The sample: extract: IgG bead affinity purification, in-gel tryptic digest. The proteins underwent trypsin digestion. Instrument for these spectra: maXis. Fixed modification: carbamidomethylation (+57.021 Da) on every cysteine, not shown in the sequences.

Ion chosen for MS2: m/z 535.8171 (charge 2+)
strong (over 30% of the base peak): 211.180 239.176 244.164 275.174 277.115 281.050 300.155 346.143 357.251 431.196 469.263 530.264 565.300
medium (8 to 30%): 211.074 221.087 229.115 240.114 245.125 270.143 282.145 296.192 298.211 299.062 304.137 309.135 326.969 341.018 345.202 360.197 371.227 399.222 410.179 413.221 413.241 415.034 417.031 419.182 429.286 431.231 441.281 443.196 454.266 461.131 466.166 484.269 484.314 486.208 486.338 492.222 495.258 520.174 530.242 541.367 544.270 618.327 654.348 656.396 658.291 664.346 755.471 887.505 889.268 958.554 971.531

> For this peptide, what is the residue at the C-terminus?
K, that is, lysine.

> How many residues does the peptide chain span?
Residues: 10.

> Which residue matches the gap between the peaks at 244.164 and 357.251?
Gap: 113.087 | Match: leucine or isoleucine (L/I) | Residue mass: 113.084

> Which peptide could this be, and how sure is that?
1. LAMVDLALPK	very strong

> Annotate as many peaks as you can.
244.164 y2; 357.251 y3; 530.264 b5; 541.367 y5; 656.396 y6; 755.471 y7

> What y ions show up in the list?
y2, y3, y5, y6 and y7.